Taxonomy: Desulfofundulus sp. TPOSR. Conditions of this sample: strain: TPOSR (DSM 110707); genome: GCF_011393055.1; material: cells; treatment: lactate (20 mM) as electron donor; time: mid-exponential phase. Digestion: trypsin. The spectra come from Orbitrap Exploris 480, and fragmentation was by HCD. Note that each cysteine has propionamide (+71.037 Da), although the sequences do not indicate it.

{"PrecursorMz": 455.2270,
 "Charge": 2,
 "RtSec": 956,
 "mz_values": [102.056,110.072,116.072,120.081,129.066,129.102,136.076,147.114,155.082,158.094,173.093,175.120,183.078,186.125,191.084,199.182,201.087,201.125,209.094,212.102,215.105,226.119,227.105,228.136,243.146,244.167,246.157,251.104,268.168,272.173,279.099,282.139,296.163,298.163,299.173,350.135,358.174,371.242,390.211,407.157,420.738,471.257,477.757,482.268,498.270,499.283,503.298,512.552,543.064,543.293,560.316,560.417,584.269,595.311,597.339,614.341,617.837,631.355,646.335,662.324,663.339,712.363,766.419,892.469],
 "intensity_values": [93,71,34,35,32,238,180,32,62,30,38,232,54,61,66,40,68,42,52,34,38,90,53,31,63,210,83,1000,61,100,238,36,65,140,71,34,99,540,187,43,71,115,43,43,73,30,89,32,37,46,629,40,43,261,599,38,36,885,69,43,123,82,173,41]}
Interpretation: DYAGLSQR
Conf.: near certain, 98%
Also possible: none found
Mods: none; Elemental formula: C38H60N12O14; Precursor error: +4.7 ppm; Share of listed intensity explained: 45%; Cleavages seen: 5 of 7; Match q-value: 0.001; Measured neutral mass: 908.439 Da
Peak labels:
251.104  a2
631.355  y6
560.316  y5
279.099  b2
175.120  y1
390.211  y3
136.076  Y immonium
503.298  y4
243.146  y4-H2O 2+
543.293  y5-NH3
407.157  b4
201.125  LS internal
350.135  b3
129.066  AG internal
158.094  y1-NH3